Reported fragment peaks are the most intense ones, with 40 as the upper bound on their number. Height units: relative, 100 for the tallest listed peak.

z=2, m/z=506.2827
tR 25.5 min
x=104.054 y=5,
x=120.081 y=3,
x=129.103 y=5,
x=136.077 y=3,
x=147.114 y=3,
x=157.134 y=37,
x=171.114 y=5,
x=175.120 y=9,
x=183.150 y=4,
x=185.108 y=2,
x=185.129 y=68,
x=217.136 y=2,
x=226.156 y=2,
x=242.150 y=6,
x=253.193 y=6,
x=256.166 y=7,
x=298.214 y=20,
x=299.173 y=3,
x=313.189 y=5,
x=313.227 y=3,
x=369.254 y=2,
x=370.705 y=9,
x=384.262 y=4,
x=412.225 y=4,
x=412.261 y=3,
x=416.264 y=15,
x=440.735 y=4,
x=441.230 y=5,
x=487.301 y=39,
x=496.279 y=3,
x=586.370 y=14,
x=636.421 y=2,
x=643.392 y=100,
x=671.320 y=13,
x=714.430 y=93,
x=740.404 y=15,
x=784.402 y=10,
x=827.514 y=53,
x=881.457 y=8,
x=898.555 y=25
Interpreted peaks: y6 at 740.40 | y6^2 at 370.71 | y8-NH3^2 at 441.23 | y1-H2O at 129.10 | b2 at 171.11 | y8-H2O^2 at 440.74 | y7-H2O^2 at 412.23 | y4 at 496.28 | y1 at 147.11 | imm(F) at 120.08
Ranked matches:
- LGTPFFTTK [fairly confident, 90%]
Chemical formula: C49H74N10O13 | Calculated monoisotopic mass: 1010.5437 Da | Precursor mass error: +7.1 ppm | Cleavages seen: 4 of 8 | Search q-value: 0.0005 | Precursor neutral mass: 1010.551 Da | Order taken from the database: L1-G2, P4-F5, F6-T8
Likely interfering peptide: IALAGVAGLAR (2+), giving y1 at 175.12 | b2 at 185.13 | b3 at 298.21 | b4 at 369.25 | y4 at 416.26 | y5 at 487.30 | y6 at 586.37 | y7 at 643.39 | y8 at 714.43 | y9 at 827.51 | y10 at 898.56

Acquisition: This sample is of Acididesulfobacillus acetoxydans origin. Experimental condition: strain: DSM 29876; material: cells; medium: anoxic basal medium with glycerol and yeast extract; time: mid-exponential phase; treatment: nitrate as electron acceptor (20 mM nitrate). Protein digestion was performed with trypsin. MS2 spectra: HCD, acquired on Orbitrap Exploris 480.